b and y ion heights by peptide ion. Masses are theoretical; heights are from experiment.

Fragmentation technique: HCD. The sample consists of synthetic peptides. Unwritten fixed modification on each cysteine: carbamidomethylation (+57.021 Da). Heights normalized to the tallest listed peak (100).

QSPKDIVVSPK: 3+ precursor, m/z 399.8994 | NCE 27
(147.113, 17) "y1"
(215.637, 4) "y4^2+"
(216.098, 7) "b2"
(244.166, 100) "y2"
(265.171, 3) "y5^2+"
(331.198, 67) "y3"
(430.266, 100) "y4"
(443.274, 7) "y8^2+"
(491.800, 38) "y9^2+"
(526.293, 1) "b10^2+"
(529.334, 59) "y5"
(535.316, 15) "y10^2+"
(556.273, 6) "b5"
(642.419, 12) "y6"
(669.357, 11) "b6"
(757.445, 16) "y7"
(768.425, 2) "b7"
(885.540, 5) "y8"

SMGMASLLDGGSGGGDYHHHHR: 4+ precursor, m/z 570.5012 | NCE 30
(175.119, 15) "y1"
(219.080, 9) "b2"
(276.101, 10) "b3"
(312.178, 15) "y2"
(420.519, 3) "y11^3+"
(443.713, 14) "y6^2+"
(449.237, 17) "y3"
(478.179, 3) "b5"
(529.737, 6) "y8^2+"
(558.248, 18) "y9^2+"
(565.211, 2) "b6"
(586.296, 18) "y4"
(586.758, 50) "y10^2+"
(630.274, 28) "y11^2+"
(658.785, 25) "y12^2+"
(678.295, 24) "b7"
(687.296, 75) "y13^2+"
(723.355, 7) "y5"
(744.809, 100) "y14^2+"
(801.351, 29) "y15^2+"
(857.893, 6) "y16^2+"
(886.418, 10) "y6"
(901.409, 7) "y17^2+"
(936.928, 3) "y18^2+"

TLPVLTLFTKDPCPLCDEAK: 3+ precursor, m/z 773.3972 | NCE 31
(147.113, 26) "y1"
(215.139, 46) "b2"
(218.150, 21) "y2"
(347.193, 15) "y3"
(411.260, 47) "b4"
(416.697, 20) "y7^2+"
(462.219, 8) "y4"
(524.344, 25) "b5"
(545.239, 32) "y9^2+"
(622.250, 23) "y5"
(666.800, 24) "y11^2+"
(790.858, 17) "y13^2+"
(832.387, 100) "y7"
(847.400, 66) "y14^2+"
(897.924, 36) "y15^2+"
(954.466, 57) "y16^2+"
(1004.000, 14) "y17^2+"
(1052.526, 50) "y18^2+"
(1089.470, 99) "y9"
(1204.497, 45) "y10"
(1332.592, 19) "y11"

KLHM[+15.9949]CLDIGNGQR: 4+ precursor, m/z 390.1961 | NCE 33
(127.087, 6) "b3^3+"
(175.119, 100) "y1"
(180.603, 2) "y3^2+"
(237.625, 1) "y4^2+"
(242.186, 7) "b2"
(263.644, 3) "b4^2+"
(303.178, 15) "y2"
(343.174, 5) "b8^3+"
(343.659, 19) "b5^2+"
(360.199, 51) "y3"
(379.245, 11) "b3"
(400.195, 19) "b10^3+"
(400.201, 19) "b6^2+"
(457.715, 98) "b7^2+"
(474.242, 29) "y4"
(526.281, 4) "b4"
(531.263, 10) "y5"
(686.311, 4) "b5"
(914.422, 8) "b7"

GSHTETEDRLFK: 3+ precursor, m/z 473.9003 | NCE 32
(145.061, 12) "b2"
(147.113, 72) "y1"
(204.136, 4) "y3^2+"
(282.120, 39) "b3"
(282.187, 26) "y4^2+"
(294.181, 19) "y2"
(307.132, 2) "b6^2+"
(339.700, 68) "y5^2+"
(371.654, 2) "b7^2+"
(383.167, 19) "b4"
(404.222, 5) "y6^2+"
(407.265, 4) "y3"
(454.745, 32) "y7^2+"
(507.218, 57) "b9^2+"
(512.210, 9) "b5"
(519.267, 30) "y8^2+"
(563.366, 8) "y4"
(563.760, 42) "b10^2+"
(569.791, 100) "y9^2+"
(613.258, 10) "b6"
(637.294, 28) "b11^2+"
(638.320, 37) "y10^2+"
(678.393, 18) "y5"
(742.300, 5) "b7"
(807.436, 15) "y6"
(857.327, 2) "b8"
(908.484, 23) "y7"
(1037.526, 4) "y8"
(1138.574, 5) "y9"

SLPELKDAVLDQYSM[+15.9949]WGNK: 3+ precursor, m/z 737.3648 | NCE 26
(147.113, 30) "y1"
(201.123, 80) "b2"
(261.156, 100) "y2"
(318.177, 37) "y3"
(369.666, 8) "y6^2+"
(451.197, 25) "y7^2+"
(504.257, 44) "y4"
(515.227, 10) "y8^2+"
(572.740, 22) "y9^2+"
(651.292, 22) "y5"
(655.354, 9) "b12^2+"
(714.335, 8) "y12^2+"
(854.462, 10) "b8"
(901.387, 98) "y7"
(953.530, 44) "b9"
(1005.485, 56) "y17^2+"
(1029.446, 23) "y8"
(1144.473, 31) "y9"
(1181.641, 18) "b11"
(1257.557, 8) "y10"

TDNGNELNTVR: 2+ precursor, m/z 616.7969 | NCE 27
(175.119, 35) "y1"
(217.082, 52) "b2"
(274.187, 20) "y2"
(331.125, 10) "b3"
(375.235, 35) "y3"
(388.146, 12) "b4"
(423.227, 2) "y7^2+"
(451.738, 2) "y8^2+"
(489.278, 85) "y4"
(502.189, 7) "b5"
(508.760, 25) "y9^2+"
(566.273, 5) "y10^2+"
(602.362, 100) "y5"
(631.232, 10) "b6"
(731.405, 63) "y6"
(744.316, 2) "b7"
(845.448, 39) "y7"
(858.359, 1) "b8"
(902.469, 69) "y8"
(959.406, 2) "b9"
(1016.512, 62) "y9"
(1058.475, 1) "b10"
(1131.539, 7) "y10"

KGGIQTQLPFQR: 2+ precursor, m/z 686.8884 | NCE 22
(175.119, 30) "y1"
(186.124, 8) "b2"
(356.229, 23) "b4"
(484.288, 16) "b5"
(547.299, 100) "y4"
(622.841, 40) "y11^2+"
(660.383, 33) "y5"
(713.394, 18) "b7"
(788.441, 26) "y6"
(826.478, 57) "b8"
(889.489, 35) "y7"
(1017.548, 19) "y8"
(1070.599, 8) "b10"
(1187.653, 12) "y10"
(1244.675, 51) "y11"

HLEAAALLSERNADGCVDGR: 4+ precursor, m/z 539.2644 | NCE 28
(175.119, 1) "y1"
(223.622, 2) "y4^2+"
(226.119, 1) "b4^2+"
(232.140, 22) "y2"
(251.150, 6) "b2"
(297.156, 4) "b6^2+"
(303.637, 1) "y5^2+"
(332.148, 1) "y6^2+"
(347.167, 17) "y3"
(353.698, 4) "b7^2+"
(380.193, 3) "b3"
(410.240, 1) "b8^2+"
(446.236, 16) "y4"
(451.230, 5) "b4"
(453.756, 1) "b9^2+"
(483.556, 2) "y13^3+"
(521.251, 1) "y14^3+"
(522.267, 18) "b5"
(560.252, 4) "y10^2+"
(593.304, 68) "b6"
(596.328, 1) "b11^2+"
(606.266, 5) "y5"
(624.773, 9) "y11^2+"
(653.349, 3) "b12^2+"
(663.288, 15) "y6"
(668.289, 100) "y12^2+"
(688.868, 3) "b13^2+"
(706.388, 44) "b7"
(724.831, 59) "y13^2+"
(746.381, 6) "b14^2+"
(774.892, 7) "b15^2+"
(778.315, 2) "y7"
(781.373, 8) "y14^2+"
(816.892, 2) "y15^2+"
(819.472, 2) "b8"
(854.907, 3) "b16^2+"